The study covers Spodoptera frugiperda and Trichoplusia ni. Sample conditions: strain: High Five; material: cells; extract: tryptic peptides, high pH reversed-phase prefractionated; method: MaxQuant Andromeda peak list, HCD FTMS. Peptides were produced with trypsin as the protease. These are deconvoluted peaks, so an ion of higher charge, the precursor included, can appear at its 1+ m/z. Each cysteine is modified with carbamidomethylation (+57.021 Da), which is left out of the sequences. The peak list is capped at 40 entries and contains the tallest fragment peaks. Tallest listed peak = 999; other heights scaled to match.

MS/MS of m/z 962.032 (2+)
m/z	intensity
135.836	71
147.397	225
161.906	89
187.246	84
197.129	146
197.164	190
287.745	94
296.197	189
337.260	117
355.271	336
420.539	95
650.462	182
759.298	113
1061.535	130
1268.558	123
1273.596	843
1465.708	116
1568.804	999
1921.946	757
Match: KLIPVVPDTPLSNESWK - 0.60
Neutral mass: 1922.049 Da
Fragment matches: PV internal = 197.129, PVV internal = 296.197, b(3)-H2O = 337.260, b(3) = 355.271, b(6) = 650.462, y(9) = 1061.535, y(11) = 1273.596, y(14) = 1568.804